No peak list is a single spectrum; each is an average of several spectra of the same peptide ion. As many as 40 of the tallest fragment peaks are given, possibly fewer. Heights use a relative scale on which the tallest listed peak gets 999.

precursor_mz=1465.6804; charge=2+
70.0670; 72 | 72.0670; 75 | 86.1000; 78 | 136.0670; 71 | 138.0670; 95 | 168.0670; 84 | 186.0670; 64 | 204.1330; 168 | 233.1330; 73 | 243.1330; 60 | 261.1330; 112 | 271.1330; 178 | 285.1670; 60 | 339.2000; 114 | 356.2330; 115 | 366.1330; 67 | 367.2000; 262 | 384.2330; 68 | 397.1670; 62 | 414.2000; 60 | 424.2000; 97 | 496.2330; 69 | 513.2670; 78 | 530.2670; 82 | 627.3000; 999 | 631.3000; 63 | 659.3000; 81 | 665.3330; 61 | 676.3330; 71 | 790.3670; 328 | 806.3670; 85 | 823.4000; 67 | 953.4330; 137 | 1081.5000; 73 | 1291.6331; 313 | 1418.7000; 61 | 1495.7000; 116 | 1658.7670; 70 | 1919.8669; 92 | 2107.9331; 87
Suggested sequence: VGNIEYFGMGGFYGFPLQYYPYYGK (confidence 99%)
Mods: none
Bonds covered: 16 of 24
Protein match: Sodium/potassium-transporting ATPase subunit beta-1 (Atp1b1, P07340)
Protein's organism: Rattus norvegicus
Peak labels:
70.0670; 72 "imm(P)" | 72.0670; 75 "unknown" | 86.1000; 78 "unknown" | 136.0670; 71 "unknown" | 138.0670; 95 "unknown" | 168.0670; 84 "unknown" | 186.0670; 64 "unknown" | 204.1330; 168 "y2+" | 233.1330; 73 "unknown" | 243.1330; 60 "int(IE)" | 261.1330; 112 "unknown" | 271.1330; 178 "b3+" | 285.1670; 60 "unknown" | 339.2000; 114 "int(PLQ)" | 356.2330; 115 "a4+" | 366.1330; 67 "unknown" | 367.2000; 262 "y3+" | 384.2330; 68 "b4+" | 397.1670; 62 "unknown" | 414.2000; 60 "int(GNIE)" | 424.2000; 97 "unknown" | 496.2330; 69 "b5-NH3+" | 513.2670; 78 "b5+" | 530.2670; 82 "y4+" | 627.3000; 999 "y5+" | 631.3000; 63 "unknown" | 659.3000; 81 "b6-NH3+" | 665.3330; 61 "int(PLQYY)" | 676.3330; 71 "b6+" | 790.3670; 328 "y6+" | 806.3670; 85 "b7-NH3+" | 823.4000; 67 "b7+" | 953.4330; 137 "y7+" | 1081.5000; 73 "y8+" | 1291.6331; 313 "y10+" | 1418.7000; 61 "unknown" | 1495.7000; 116 "y12+" | 1658.7670; 70 "y13+" | 1919.8669; 92 "y16+" | 2107.9331; 87 "y18+"

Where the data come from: Organism: Rattus norvegicus. MS2 fragmentation method: CID.